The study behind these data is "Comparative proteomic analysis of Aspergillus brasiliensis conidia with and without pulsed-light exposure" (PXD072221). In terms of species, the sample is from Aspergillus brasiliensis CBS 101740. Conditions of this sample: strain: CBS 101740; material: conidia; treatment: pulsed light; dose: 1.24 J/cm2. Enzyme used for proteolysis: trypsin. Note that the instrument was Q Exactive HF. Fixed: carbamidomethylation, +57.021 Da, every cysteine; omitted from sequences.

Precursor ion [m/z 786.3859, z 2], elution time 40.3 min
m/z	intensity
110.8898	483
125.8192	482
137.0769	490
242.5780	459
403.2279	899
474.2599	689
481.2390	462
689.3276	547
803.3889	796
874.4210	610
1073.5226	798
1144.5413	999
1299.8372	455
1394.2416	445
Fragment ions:
403.2279	y4
474.2599	y5 +A
803.3889	y8 +AEE
874.4210	y9 +A
1073.5226	y11 +AQ
1144.5413	y12 +A
481.2390	b5-H2O
Plausible peptides:
1. EGLQAAQAAEEAAQGK, probability 0.90
Formula: C64H106N20O26
Calculated mass: 1570.7587 Da
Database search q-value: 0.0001
Protein match: Eukaryotic translation initiation factor 3 subunit M (ASPBRDRAFT_48622, A0A1L9U4R6)
Species: Aspergillus brasiliensis
Precursor neutral mass: 1570.757 Da